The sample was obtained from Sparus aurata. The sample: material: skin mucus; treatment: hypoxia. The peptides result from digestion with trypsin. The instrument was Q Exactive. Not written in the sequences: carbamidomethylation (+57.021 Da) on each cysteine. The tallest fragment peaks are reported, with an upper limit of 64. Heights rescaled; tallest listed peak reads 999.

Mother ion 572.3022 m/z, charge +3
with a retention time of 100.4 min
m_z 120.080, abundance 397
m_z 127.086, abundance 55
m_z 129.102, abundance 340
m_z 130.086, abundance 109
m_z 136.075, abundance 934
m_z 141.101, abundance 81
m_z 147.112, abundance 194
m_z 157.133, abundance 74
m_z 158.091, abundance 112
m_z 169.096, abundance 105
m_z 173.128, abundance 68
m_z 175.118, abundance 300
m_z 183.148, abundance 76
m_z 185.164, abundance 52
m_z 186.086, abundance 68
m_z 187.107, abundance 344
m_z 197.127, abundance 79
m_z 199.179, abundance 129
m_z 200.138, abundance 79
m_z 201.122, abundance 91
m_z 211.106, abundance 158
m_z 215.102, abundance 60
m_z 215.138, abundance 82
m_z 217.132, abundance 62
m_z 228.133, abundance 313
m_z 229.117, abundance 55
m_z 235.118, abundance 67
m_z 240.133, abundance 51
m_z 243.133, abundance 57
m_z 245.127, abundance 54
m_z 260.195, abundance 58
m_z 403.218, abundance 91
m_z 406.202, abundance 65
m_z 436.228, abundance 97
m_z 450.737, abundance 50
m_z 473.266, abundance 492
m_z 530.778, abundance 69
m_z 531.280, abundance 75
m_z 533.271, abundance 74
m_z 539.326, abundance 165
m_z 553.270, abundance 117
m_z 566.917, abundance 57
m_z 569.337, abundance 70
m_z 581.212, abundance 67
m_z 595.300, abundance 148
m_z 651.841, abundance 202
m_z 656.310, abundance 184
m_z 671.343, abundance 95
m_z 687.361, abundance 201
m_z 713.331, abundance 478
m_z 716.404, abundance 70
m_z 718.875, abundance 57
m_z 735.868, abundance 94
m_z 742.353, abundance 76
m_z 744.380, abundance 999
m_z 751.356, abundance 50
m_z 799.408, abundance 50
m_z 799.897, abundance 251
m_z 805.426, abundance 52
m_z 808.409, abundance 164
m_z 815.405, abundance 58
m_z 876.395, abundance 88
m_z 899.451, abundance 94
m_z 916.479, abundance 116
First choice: VQNALEDLREIQMR (prob. 0.99)
Elemental formula: C71H123N23O24S | Precursor error: +0.9 ppm | Explained intensity: 38% | Bonds covered: 8 of 13 | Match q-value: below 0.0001 | Measured neutral mass: 1713.885 Da
Fragment annotation: 158.091 [y1-NH3], 175.118 [y1], 200.138 [a2], 211.106 [b2-NH3], 228.133 [b2], 473.266 [y7^2+], 530.778 [y8^2+], 531.280 [y8^2+ 13C], 595.300 [y9^2+], 651.841 [y10^2+], 687.361 [y11^2+], 735.868 [y12-NH3^2+], 744.380 [y12^2+], 799.408 [y13-H2O^2+], 799.897 [y13-NH3^2+], 808.409 [y13^2+]